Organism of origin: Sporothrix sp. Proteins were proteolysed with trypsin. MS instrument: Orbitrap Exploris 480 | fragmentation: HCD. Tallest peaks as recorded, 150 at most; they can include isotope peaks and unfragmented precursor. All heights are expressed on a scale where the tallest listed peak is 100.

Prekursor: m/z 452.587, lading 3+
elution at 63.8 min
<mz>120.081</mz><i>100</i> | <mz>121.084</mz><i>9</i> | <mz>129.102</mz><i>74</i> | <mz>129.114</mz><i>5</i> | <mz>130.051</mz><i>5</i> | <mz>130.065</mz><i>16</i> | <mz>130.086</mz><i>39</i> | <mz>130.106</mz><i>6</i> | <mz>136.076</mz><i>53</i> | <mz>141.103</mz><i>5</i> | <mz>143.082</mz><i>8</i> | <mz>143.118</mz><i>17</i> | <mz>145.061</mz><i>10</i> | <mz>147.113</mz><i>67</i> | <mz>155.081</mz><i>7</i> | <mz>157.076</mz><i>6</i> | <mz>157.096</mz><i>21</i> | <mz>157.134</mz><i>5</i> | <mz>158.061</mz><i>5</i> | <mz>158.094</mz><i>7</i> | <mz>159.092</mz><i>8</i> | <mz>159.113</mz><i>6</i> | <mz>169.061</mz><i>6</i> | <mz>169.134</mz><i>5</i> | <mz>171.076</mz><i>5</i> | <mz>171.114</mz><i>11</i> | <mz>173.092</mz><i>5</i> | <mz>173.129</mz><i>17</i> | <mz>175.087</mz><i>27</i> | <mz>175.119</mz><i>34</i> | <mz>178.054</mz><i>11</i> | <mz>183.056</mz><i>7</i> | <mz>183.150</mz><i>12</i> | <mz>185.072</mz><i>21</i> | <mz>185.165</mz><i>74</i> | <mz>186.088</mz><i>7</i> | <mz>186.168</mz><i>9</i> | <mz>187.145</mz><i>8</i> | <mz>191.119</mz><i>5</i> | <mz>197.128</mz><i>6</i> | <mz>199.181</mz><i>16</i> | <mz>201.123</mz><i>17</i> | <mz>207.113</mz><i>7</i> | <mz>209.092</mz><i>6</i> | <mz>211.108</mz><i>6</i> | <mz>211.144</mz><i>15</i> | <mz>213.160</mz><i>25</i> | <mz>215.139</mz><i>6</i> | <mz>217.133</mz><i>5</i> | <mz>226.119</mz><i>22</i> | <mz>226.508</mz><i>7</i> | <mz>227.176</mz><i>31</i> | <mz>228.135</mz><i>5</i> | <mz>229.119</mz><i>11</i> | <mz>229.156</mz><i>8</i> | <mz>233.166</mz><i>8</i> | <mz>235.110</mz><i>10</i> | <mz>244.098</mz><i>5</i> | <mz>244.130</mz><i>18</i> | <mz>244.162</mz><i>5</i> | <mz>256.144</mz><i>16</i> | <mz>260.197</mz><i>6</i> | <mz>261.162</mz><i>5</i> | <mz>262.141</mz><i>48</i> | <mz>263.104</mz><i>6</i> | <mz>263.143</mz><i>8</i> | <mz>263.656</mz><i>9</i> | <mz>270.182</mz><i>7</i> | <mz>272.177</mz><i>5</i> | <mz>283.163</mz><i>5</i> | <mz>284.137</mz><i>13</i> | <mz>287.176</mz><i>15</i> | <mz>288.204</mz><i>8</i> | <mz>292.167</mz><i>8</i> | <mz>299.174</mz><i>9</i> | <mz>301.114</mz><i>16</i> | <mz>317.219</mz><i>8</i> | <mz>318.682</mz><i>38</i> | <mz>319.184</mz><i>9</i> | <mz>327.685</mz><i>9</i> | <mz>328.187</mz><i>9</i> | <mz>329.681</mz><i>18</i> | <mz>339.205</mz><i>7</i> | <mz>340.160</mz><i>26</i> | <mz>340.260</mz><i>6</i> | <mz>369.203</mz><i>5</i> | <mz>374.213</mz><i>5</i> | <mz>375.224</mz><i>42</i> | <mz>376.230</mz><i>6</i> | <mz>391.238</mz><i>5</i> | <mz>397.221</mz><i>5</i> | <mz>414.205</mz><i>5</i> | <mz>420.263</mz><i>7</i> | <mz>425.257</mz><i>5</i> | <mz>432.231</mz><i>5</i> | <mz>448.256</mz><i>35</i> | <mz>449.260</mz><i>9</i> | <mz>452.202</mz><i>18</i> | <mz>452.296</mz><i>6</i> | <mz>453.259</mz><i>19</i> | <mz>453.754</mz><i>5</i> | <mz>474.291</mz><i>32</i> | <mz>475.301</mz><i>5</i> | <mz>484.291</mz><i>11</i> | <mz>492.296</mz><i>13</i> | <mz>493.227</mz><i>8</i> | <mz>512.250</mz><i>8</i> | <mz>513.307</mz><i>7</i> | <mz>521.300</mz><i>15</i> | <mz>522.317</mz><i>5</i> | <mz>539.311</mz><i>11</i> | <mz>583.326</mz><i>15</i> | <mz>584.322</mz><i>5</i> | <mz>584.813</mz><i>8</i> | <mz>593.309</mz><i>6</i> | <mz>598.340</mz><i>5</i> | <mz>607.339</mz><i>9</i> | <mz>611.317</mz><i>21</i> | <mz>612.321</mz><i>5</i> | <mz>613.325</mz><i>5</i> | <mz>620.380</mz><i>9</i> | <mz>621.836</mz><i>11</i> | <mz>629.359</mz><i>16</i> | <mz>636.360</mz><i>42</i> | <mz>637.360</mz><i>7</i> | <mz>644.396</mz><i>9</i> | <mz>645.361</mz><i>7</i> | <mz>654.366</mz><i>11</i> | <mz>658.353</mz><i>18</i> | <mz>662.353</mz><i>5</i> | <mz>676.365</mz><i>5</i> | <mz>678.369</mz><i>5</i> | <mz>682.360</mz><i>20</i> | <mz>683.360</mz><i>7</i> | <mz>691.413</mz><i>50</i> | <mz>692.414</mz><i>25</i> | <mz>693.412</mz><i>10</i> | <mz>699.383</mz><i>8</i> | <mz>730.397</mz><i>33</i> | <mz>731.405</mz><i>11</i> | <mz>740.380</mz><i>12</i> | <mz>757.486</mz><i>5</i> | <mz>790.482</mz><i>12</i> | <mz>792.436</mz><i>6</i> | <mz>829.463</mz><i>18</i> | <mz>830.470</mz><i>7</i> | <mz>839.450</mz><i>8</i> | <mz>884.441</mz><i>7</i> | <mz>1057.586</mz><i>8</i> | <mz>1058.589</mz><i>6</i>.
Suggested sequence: IGQDLVTHGFLR (99%)
Chemical formula: C61H98N18O17; Backbone bonds with an ion: 10 of 11; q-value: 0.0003
Peak annotations:
120.081: immonium F
121.084: immonium F 13C
129.114: immonium R
143.118: a2
158.094: y1-NH3
171.114: b2
175.119: y1
288.204: y2
299.174: b3
414.205: b4
492.296: y4
584.322: y10-H2O²⁺
584.813: y10-NH3²⁺
621.836: y11²⁺
629.359: y5
730.397: y6
731.405: y6 13C
829.463: y7
830.470: y7 13C
1057.586: y9
1058.589: y9 13C
Likely also present: LVAVGFGIK [z=2] - y1 147.113, b2 213.160, y2 260.197, y3 317.219, y6 620.380, y7 691.413, y8 790.482